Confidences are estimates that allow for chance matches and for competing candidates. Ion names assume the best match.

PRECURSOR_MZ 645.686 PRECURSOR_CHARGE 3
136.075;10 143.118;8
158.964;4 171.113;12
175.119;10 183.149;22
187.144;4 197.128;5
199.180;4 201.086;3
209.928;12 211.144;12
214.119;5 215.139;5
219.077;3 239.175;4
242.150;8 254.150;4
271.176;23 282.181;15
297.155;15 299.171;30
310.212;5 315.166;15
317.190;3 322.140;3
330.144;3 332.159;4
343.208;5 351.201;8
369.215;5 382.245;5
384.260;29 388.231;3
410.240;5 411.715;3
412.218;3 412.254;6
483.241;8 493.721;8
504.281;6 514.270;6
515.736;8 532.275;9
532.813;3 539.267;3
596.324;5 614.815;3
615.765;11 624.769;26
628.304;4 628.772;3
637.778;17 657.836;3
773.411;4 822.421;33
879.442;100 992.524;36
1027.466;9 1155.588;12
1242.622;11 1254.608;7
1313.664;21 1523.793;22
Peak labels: 175.119 y1 +R, 483.241 y4 +NGH, 596.324 y5 +I, 822.421 y7 +PE, 411.715 y7^2+, 879.442 y8 +G, 992.524 y9 +I, 1155.588 y10 +Y, 1242.622 y11 +S, 1313.664 y12 +A, 1523.793 y14 +PI, 171.113 b2 +LG, 242.150 b3 +A, 299.171 b4 +G, 412.254 b5 +I, 143.118 a2, 271.176 a4, 384.260 a5, 183.149 int(IP-28), 211.144 int(IP), 282.181 int(PIA), 322.140 int(ASY), 369.215 int(PIAS), 532.275 int(PIASY), 136.075 imm Y, 412.218 y7^2+ 13C
Potential peptides:
* LGAGIPIASYIGPEINGHR [0.99]
PTMs: none | Chemical formula: C87H139N25O25 | Theoretical neutral mass: 1934.0374 Da | Intensity explained: 65% | Backbone bonds with an ion: 13 of 18 | Protein's organism: Candidatus Nitrosocaldus | Neutral mass: 1934.036 Da

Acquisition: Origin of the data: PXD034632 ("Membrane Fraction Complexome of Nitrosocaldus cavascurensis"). organism=Candidatus Nitrosocaldus cavascurensis. Sample details: material: cell membrane fraction; medium: freshwater medium with 1 mM ammonium chloride and 1 mM pyruvate; setting: bioreactor batch culture at 68 °C, pH 7.0; extract: n-dodecyl-beta-D-maltoside solubilized membrane proteins, blue-native PAGE gel bands. Proteins were cut into peptides with trypsin. Instrument of acquisition: Q Exactive HF. Charge deconvolution was applied to those fragments whose charge was readable.